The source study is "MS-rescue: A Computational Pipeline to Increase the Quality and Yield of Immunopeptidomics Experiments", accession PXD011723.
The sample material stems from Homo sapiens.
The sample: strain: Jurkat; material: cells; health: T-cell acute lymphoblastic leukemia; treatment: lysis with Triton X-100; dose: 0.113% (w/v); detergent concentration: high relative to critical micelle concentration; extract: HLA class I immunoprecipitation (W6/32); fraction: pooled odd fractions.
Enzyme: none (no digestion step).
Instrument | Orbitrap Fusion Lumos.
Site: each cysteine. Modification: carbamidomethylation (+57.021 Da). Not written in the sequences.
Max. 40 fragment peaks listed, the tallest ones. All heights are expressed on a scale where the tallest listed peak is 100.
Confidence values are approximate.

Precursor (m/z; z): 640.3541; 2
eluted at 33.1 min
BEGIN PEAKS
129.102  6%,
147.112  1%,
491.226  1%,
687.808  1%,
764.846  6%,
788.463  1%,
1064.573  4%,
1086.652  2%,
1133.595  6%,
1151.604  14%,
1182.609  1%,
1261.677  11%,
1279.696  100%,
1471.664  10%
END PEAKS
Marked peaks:
m/z 147.112: y1
m/z 788.463: y7
m/z 1064.573: y9
m/z 1151.604: y10
m/z 1133.595: b10
m/z 129.102: y1-18
m/z 1279.696: p
Top candidate: KSFEDRVGTIK (good)
Formula: C56H94N16O18
Explained intensity: 80%
Cleavages seen: 4 of 10
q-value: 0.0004
Protein match: Tumor protein D54 (TPD52L2, O43399)
Location: 165-175
Protein's organism: Homo sapiens
Neutral mass: 1278.694 Da